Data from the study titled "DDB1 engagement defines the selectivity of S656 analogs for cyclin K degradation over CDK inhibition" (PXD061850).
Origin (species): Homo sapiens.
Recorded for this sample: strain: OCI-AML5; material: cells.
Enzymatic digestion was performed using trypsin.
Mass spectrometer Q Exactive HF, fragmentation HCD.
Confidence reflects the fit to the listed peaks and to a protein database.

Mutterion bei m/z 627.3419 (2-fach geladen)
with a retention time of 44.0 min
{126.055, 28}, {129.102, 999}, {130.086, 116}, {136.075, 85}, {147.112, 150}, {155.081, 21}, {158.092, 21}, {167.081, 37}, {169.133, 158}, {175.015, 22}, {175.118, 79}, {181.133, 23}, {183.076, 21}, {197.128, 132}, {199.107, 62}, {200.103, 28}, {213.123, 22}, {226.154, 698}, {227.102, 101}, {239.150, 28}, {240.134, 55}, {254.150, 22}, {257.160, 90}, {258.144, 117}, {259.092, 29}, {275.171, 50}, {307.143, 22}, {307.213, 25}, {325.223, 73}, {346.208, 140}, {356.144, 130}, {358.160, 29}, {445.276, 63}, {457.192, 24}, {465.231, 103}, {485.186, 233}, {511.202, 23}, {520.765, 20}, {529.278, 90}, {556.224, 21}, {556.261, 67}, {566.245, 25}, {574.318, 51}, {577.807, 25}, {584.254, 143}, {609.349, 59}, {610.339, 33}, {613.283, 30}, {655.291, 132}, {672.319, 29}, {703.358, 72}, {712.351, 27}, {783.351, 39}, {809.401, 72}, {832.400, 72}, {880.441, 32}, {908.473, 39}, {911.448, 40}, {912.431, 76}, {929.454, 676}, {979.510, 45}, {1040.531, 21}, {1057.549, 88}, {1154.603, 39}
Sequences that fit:
#1 VPKPEEEVAQK [very high]
Modified residues: none | Elemental formula: C55H92N14O19 | Mass error: +2.3 ppm | Bond coverage: 10 of 10 | From protein: Large ribosomal subunit protein uL22 (RPL17, P18621) | Organism: Homo sapiens | Neutral mass: 1252.669 Da | Peptide ends: one end was not made by the enzyme
Annotated peaks:
129.102,y_1-18
226.154,PK internal
929.454,y_8
485.186,PEEE internal
169.133,a_2
147.112,y_1
584.254,PEEEV internal
346.208,y_3
197.128,b_2
655.291,PEEEVA internal
356.144,PEE internal
258.144,y_2-17
130.086,y_1-17
465.231,y_8^2
227.102,PE internal
257.160,y_2-18
529.278,y_9^2
1057.549,y_9
912.431,y_8-17
325.223,b_3
832.400,y_7
809.401,b_7
703.358,y_6
445.276,y_4
199.107,PE-28 internal
574.318,y_5
275.171,y_2
979.510,b_9
911.448,y_8-18
1154.603,y_10
908.473,b_8
358.160,EEV internal
259.092,EE internal
200.103,AQ internal
307.213,b_3-18
577.807,y_10^2
1040.531,y_9-17
520.765,y_9-17^2